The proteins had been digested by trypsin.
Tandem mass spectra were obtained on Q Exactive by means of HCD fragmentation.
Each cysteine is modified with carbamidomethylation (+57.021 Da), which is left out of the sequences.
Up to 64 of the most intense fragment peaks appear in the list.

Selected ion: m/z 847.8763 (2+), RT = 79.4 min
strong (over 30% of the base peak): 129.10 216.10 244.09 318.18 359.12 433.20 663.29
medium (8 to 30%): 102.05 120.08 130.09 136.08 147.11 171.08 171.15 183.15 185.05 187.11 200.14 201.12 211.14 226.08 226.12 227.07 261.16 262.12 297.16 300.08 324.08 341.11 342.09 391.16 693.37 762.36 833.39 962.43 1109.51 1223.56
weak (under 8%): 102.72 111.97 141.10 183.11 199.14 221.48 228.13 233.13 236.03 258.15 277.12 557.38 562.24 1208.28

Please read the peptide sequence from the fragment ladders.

The precursor at m/z 847.8763, charge 2+, has a neutral mass of 1693.738 Da.

The y-ion series, read from the C-terminus, with a start of 19.018 (water plus a proton):
y1 147.11: +128.09 = K
y2 261.16: +114.05 = N
y3 318.18: +57.02 = G
y4 433.20: +115.02 = a gap consistent with D
y5 562.24: +129.04 = E
y6 663.29: +101.05 = T
y7 762.36: +99.07 = V
y8 833.39: +71.03 = A
y9 962.43: +129.04 = E
y10 1109.51: +147.08 = F
y11 1223.56: +114.05 = N
Last y ion to MH+: 471.19 = an unassigned stretch

With a proton (1.007) as the starting point, the b ladder from the N-terminus reads:
b2 244.09: +243.08 = a gap that may be D + Q, or E + N, or G + W (this step gives no order)
b3 359.12: +115.03 = D

The complement of y 1223.56 lies 113.07 from b 359.12: L/I

Partial sequence: [243.08]DLNFEAVTE[115.02]GNK. Any L could be I.

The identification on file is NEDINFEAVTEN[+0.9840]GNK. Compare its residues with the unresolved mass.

NE accounts for the 243.08 gap (calc. 243.086).
N[+0.9840] accounts for the 115.02 gap (calc. 115.027).
Calculated mass 1693.743 Da; observed 1693.738 Da.

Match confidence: 99%
Fragment annotation: {"y1": 147.11, "y2": 261.16, "y3": 318.18, "y4": 433.20, "y5": 562.24, "y6": 663.29, "y7": 762.36, "y8": 833.39, "y9": 962.43, "y10": 1109.51, "y11": 1223.56, "b2": 244.09, "b3": 359.12, "y1-H2O": 129.10, "y1-NH3": 130.09, "b2-H2O": 226.08, "b2-NH3": 227.07, "b3-H2O": 341.11, "b3-NH3": 342.09, "a2": 216.10, "VT-H2O internal": 183.11, "IN-CO internal": 200.14, "VT internal": 201.12, "IN internal": 228.13, "NF internal": 262.12, "FE internal": 277.12, "NFE internal": 391.16, "imm(E)": 102.05, "imm(F)": 120.08}